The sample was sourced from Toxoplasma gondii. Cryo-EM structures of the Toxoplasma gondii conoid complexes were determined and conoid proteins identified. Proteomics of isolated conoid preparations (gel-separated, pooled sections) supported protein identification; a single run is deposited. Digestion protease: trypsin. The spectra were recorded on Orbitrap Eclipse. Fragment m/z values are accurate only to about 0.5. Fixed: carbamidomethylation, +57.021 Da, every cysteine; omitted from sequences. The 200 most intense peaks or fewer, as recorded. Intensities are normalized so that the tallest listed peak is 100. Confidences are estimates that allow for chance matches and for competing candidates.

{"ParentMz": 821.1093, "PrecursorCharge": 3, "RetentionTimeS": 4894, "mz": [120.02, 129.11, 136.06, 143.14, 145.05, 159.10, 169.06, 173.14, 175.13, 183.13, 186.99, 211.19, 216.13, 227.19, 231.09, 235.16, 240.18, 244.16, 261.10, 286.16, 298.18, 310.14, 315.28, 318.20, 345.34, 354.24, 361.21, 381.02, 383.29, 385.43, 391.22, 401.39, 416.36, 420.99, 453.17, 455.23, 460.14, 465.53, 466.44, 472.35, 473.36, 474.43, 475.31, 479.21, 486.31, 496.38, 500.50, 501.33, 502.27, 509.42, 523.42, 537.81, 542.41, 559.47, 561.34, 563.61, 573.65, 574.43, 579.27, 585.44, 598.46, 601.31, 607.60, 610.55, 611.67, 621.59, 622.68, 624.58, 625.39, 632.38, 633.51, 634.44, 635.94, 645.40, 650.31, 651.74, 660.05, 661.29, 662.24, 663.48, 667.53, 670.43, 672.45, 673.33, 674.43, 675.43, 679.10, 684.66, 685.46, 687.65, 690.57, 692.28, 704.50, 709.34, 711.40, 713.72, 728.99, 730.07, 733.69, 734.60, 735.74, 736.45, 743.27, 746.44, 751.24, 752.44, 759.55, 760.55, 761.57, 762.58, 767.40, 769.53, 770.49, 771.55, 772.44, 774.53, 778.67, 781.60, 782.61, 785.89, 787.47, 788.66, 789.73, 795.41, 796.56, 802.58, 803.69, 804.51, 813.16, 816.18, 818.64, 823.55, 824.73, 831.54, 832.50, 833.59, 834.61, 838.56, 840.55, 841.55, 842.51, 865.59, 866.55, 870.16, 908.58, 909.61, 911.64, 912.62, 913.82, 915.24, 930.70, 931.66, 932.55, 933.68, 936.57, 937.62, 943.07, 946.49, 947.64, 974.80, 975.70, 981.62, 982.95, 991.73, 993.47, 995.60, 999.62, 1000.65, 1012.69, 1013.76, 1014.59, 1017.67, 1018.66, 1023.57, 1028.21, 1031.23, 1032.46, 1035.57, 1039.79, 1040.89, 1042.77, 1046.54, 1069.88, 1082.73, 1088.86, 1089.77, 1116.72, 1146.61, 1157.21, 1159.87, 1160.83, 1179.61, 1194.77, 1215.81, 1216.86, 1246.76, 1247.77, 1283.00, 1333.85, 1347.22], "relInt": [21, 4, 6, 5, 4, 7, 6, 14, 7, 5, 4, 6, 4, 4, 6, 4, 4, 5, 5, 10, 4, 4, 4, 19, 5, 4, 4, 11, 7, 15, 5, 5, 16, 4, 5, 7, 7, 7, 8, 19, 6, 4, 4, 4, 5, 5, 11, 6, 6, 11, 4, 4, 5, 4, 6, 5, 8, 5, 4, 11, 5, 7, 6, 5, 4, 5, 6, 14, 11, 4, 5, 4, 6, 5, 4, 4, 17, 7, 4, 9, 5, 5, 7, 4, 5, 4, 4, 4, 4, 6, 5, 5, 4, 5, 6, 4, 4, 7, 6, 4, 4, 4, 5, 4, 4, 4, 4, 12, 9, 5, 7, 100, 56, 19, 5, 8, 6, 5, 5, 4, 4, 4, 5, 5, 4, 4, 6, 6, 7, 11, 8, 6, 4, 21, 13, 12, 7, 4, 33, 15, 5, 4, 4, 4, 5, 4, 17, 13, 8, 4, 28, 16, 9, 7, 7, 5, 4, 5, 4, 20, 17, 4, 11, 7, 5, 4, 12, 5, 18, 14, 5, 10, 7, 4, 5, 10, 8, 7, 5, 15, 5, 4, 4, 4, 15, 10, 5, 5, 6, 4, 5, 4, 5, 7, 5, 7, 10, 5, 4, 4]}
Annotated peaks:
* 769.53 = y7
* 770.49 = y7 iso1
* 840.55 = y8
* 120.02 = Imm-F
* 472.35 = y4
* 1012.69 = y10
* 911.64 = y9
* 841.55 = y8 iso1
* 1088.86 = y22 2+
* 385.43 = y7 2+
* 173.14 = b2
* 1013.76 = y10 iso1
* 1017.67 = a11
* 1031.23 = y21-H2O 2+
* 286.16 = b3
* 672.45 = y6
* 1215.81 = b13
* 383.29 = b4
* 1246.76 = y12
* 473.36 = y4 iso1
* 946.49 = b10
* 1116.72 = b12
* 1216.86 = b13 iso1
* 674.43 = b7
* 947.64 = b10 iso1
Peptide candidates:
#1 TALPPPPSANVAVSFTAAPAEPLSR | very high
Elemental formula: C111H177N29O34; Calculated mass: 2460.3013 Da; Error: +1.9 ppm; Matched intensity: 27%; Bonds covered: 13 of 24; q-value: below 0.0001; Taxon: Toxoplasma gondii; Neutral mass: 2460.306 Da